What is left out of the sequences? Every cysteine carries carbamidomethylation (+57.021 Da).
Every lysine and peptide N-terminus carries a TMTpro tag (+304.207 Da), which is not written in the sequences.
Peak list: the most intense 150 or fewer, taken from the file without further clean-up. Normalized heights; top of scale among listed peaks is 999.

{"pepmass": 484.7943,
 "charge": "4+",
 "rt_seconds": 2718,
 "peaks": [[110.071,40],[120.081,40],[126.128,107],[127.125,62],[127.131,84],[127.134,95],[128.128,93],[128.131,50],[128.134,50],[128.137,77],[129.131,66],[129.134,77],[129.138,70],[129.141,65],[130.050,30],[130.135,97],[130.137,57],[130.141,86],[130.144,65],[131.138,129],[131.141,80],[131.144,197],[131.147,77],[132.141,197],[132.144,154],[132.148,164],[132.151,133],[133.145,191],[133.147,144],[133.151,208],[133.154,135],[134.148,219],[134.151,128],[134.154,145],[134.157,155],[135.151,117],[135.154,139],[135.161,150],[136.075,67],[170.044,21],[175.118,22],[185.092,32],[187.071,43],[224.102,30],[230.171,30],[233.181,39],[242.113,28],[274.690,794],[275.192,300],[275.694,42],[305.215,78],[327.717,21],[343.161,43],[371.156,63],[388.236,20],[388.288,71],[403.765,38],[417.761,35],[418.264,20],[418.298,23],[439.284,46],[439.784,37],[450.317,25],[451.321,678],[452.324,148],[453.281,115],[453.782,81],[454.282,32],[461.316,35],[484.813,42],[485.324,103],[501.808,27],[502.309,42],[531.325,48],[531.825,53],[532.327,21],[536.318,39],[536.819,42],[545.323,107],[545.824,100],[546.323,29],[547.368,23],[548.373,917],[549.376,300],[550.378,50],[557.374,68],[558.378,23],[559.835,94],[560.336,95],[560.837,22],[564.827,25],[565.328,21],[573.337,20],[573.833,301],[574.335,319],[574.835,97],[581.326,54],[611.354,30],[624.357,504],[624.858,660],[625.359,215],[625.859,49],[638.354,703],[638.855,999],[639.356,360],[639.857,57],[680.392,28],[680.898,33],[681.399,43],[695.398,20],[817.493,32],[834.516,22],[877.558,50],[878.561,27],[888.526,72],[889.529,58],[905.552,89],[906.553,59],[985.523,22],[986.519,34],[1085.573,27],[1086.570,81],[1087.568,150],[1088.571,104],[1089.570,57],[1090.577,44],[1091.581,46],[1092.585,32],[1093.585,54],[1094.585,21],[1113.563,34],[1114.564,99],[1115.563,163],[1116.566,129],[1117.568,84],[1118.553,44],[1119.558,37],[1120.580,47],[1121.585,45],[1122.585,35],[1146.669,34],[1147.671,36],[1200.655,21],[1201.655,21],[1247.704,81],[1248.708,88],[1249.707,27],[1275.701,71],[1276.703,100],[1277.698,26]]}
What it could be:
1) RIPYAPSGEIPK, probability 99%
Chemical formula: C77[13C]14H148N18[15N]4O23
Calculated monoisotopic mass: 1935.1439 Da
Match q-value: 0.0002
From protein: UDP-glucose 6-dehydrogenase (UGDH, O60701)
Residues: 470-481
Taxon: Homo sapiens
Observed mass: 1935.148 Da
Annotated peaks: [(638.855, "b9^2 iso1"), (548.373, "y2"), (274.690, "y2^2"), (638.354, "b9^2"), (451.321, "y1"), (624.858, "y9-18^2 iso1"), (624.357, "y9-18^2"), (639.356, "b9^2 iso2"), (574.335, "b8^2 iso1"), (573.833, "b8^2"), (549.376, "y2 iso1"), (275.192, "y2^2 iso1"), (134.148, "reporter"), (625.359, "y9-18^2 iso2"), (133.151, "reporter"), (132.141, "reporter"), (131.144, "reporter"), (133.145, "reporter"), (132.148, "reporter"), (134.157, "reporter"), (132.144, "reporter"), (135.161, "reporter"), (452.324, "y1 iso1"), (134.154, "reporter"), (133.147, "reporter"), (135.154, "reporter"), (133.154, "reporter"), (132.151, "reporter"), (131.138, "reporter"), (134.151, "reporter"), (135.151, "reporter"), (453.281, "b5^2"), (545.323, "b7^2"), (126.128, "reporter"), (545.824, "b7^2 iso1"), (1276.703, "b9 iso1"), (130.135, "reporter"), (574.835, "b8^2 iso2"), (127.134, "reporter"), (128.128, "reporter"), (905.552, "b5"), (1248.708, "y9-18 iso1"), (130.141, "reporter"), (127.131, "reporter"), (453.782, "b5^2 iso1"), (1247.704, "y9-18"), (131.141, "reporter"), (305.215, "cleaved tag"), (129.134, "reporter"), (128.137, "reporter"), (131.147, "reporter"), (888.526, "b5-17"), (1275.701, "b9"), (129.138, "reporter"), (557.374, "b2-17"), (136.075, "imm. Y"), (129.131, "reporter"), (129.141, "reporter"), (130.144, "reporter"), (371.156, "internal-PSGE"), (127.125, "reporter"), (906.553, "b5 iso1"), (889.529, "b5-17 iso1"), (639.857, "b9^2 iso3"), (130.137, "reporter"), (550.378, "y2 iso2"), (877.558, "a5"), (128.131, "reporter"), (128.134, "reporter"), (625.859, "y9-18^2 iso3"), (187.071, "internal-GE"), (275.694, "y2^2 iso2"), (536.819, "b7-18^2 iso1"), (536.318, "b7-18^2"), (1147.671, "b8 iso1"), (461.316, "b1"), (417.761, "b4^2"), (1146.669, "b8"), (185.092, "internal-PS"), (454.282, "b5^2 iso2"), (817.493, "b4-17"), (224.102, "internal-PSG-18"), (546.323, "b7^2 iso2"), (242.113, "internal-PSG"), (501.808, "b6^2"), (1249.707, "y9-18 iso2"), (878.561, "a5 iso1"), (1277.698, "b9 iso2"), (564.827, "b8-18^2"), (558.378, "b2-17 iso1"), (834.516, "b4"), (565.328, "b8-18^2 iso1"), (327.717, "b3-17^2"), (418.264, "b4^2 iso1")]

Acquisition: The sample originates from Homo sapiens. Sample conditions: material: cells. Digestion: trypsin. For these spectra the fragmentation method was HCD.